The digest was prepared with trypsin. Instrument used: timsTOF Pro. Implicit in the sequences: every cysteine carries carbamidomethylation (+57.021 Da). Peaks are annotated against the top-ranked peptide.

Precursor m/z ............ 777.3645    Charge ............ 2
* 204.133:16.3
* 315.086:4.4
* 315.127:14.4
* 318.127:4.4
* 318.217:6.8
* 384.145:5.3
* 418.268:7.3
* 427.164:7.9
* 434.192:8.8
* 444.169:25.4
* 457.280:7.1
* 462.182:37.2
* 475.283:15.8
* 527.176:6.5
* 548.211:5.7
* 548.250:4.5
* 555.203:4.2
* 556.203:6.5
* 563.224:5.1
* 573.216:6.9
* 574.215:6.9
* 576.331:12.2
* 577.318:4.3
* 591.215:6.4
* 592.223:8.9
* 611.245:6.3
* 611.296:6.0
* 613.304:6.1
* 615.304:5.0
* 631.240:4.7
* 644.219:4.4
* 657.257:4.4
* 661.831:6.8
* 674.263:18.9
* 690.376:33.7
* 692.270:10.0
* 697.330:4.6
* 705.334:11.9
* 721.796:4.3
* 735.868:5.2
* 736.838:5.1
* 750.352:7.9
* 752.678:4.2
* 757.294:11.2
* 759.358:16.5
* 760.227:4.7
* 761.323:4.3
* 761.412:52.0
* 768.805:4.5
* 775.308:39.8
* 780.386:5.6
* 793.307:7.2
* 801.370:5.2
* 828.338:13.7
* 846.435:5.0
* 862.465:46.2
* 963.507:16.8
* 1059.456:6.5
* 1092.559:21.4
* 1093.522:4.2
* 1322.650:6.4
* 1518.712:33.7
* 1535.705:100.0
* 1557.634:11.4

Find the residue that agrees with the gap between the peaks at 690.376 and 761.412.
The match is alanine (A): gap 71.036, residue mass 71.037.

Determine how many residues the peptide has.
Length: 16 residues.

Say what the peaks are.
mz,ion
204.133,y2
418.268,y4
475.283,y5
576.331,y6
690.376,y7
761.412,y8
862.465,y9
963.507,y10
1092.559,y11
611.296,y12(2+)
1322.650,y13
661.831,y13(2+)
705.334,y14(2+)
462.182,b5
591.215,b6
692.270,b7
793.307,b8
457.280,y5-18
315.127,b4-18
444.169,b5-18
573.216,b6-18
674.263,b7-18
775.308,b8-18
318.127,int(STE)

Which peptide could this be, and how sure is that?
SGSTEETTANTGTIGK
P(correct): 0.99

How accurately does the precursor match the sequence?
With a calculated m/z of 777.3681, the error comes to -4.6 ppm.

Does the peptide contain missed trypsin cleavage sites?
Missed sites: 0.

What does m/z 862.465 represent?
It is y9 at m/z 862.465: the last 9 residues (TANTGTIGK), charge 1+.

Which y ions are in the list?
y2, y4, y5, y6, y7, y8, y9, y10, y11, y12, y13 and y14.